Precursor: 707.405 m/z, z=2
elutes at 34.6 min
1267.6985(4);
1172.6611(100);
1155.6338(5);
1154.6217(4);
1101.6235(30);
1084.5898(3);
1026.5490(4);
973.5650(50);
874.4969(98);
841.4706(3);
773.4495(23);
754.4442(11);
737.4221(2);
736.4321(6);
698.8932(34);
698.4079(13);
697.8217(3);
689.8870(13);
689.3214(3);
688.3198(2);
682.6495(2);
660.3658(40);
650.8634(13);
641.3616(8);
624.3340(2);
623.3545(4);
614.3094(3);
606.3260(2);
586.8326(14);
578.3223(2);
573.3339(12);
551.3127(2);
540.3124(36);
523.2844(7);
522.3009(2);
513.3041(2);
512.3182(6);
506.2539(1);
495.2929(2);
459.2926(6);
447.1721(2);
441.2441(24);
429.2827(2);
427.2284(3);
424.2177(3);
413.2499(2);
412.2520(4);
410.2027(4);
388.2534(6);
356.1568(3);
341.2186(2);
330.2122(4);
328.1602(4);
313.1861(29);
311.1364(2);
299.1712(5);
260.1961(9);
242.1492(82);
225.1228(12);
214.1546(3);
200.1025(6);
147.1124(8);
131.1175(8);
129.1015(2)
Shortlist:
#1 LQAQVTLSNAQLK - 99%
Mods: none | Molecular formula: C61H108N18O20 | Share of listed intensity explained: 90% | Bonds covered: 12 of 12 | Residues the ladder does not order: none
Fragment annotation: 147.1124 y1, 260.1961 y2, 388.2534 y3, 459.2926 y4, 573.3339 y5, 660.3658 y6, 773.4495 y7, 874.4969 y8, 973.5650 y9, 1101.6235 y10, 551.3127 y10++, 1172.6611 y11, 586.8326 y11++, 650.8634 y12++, 242.1492 b2, 313.1861 b3, 441.2441 b4, 540.3124 b5, 641.3616 b6, 754.4442 b7, 841.4706 b8, 1026.5490 b10, 1154.6217 b11, 1267.6985 b12, 129.1015 y1-H2O, 1084.5898 y10-NH3, 1155.6338 y11-NH3, 578.3223 y11-NH3++, 225.1228 b2-NH3, 424.2177 b4-NH3, 522.3009 b5-H2O, 523.2844 b5-NH3, 623.3545 b6-H2O, 624.3340 b6-NH3, 736.4321 b7-H2O, 737.4221 b7-NH3, 214.1546 a2, 413.2499 a4, 512.3182 a5, 698.8932 precursor-NH3++, 200.1025 QA internal, 299.1712 AQV internal, 328.1602 QAQ internal, 427.2284 QAQV internal

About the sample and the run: Experimental condition: run type: standard. Fragmentation type: HCD. Origin: chemical peptide synthesis.